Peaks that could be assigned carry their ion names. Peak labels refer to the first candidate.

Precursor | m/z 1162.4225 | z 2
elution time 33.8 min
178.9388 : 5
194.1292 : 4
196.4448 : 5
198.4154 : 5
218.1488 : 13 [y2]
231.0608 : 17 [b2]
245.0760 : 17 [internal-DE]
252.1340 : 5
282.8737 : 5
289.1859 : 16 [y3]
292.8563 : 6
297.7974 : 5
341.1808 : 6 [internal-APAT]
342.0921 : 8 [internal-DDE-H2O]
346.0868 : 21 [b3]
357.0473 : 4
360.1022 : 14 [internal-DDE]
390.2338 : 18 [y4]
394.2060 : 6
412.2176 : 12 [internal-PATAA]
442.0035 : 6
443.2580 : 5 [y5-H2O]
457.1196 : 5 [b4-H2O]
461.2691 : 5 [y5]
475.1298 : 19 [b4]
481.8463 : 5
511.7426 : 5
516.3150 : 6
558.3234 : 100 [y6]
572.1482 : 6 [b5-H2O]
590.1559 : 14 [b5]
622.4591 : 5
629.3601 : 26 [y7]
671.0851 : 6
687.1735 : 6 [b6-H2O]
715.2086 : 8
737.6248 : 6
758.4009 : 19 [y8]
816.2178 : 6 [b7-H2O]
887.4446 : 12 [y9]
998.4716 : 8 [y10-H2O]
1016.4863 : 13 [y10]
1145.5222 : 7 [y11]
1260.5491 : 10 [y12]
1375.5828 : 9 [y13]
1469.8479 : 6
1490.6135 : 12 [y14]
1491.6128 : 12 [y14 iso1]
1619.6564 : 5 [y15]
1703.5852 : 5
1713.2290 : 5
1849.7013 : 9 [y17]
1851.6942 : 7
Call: DDDEDDEDDDEEEEAPATAAK (confident)
Chemical formula: C89H130N22O51 | Calculated mass: 2322.8255 Da | Precursor mass error: +2.1 ppm | From protein: Nucleolin (ncl, A0A671Z3U5) | Protein's organism: Sparus aurata | Observed mass: 2322.830 Da | Specificity: one end was not made by the enzyme

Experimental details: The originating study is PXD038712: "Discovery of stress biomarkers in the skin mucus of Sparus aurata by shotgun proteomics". This sample is of Sparus aurata origin. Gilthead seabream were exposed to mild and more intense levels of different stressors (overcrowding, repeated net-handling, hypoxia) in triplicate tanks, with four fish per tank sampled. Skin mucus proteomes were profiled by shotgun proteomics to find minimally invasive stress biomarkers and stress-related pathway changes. Conditions of this sample: material: skin mucus; treatment: hypoxia. Digestion: trypsin. Spectra were acquired on Q Exactive.